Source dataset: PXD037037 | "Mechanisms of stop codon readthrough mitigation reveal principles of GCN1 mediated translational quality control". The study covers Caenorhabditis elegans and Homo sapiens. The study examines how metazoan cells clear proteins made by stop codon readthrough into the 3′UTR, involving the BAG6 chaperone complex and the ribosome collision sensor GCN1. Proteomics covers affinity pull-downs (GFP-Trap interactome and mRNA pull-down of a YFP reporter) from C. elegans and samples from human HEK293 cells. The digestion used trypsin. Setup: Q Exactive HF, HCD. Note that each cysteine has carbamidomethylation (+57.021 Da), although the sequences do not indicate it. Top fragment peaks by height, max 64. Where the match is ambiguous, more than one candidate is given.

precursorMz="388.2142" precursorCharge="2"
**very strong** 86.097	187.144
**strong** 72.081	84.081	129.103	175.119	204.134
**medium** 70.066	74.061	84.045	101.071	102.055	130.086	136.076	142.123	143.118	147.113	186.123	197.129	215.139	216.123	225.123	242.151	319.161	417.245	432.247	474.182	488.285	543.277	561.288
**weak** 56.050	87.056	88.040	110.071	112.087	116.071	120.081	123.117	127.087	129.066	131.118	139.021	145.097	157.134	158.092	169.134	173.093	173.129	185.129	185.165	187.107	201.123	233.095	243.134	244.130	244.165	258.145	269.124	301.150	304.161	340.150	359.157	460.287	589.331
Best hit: TIELDGK (confidence 0.99)
Mods: none
Molecular formula: C33H58N8O13
Calculated mass: 774.4123 Da
Intensity explained: 65%
Backbone bonds with an ion: 5 of 6
Stretches of unproven order: T1-I2
Labelled peaks: y1 = 147.11 | y2 = 204.13 | y3 = 319.16 | y4 = 432.25 | y5 = 561.29 | b2 = 215.14 | y1-H2O = 129.10 | y1-NH3 = 130.09 | y2-H2O = 186.12 | y2-NH3 = 187.11 | y3-H2O = 301.15 | y5-H2O = 543.28 | b2-H2O = 197.13 | a1 = 74.06 | a2 = 187.14 | IE-H2O internal = 225.12 | IE internal = 243.13 | E-H2O immonium = 84.05 | K-NH3 immonium = 84.08 | L/I immonium = 86.10 | D immonium = 88.04 | E immonium = 102.06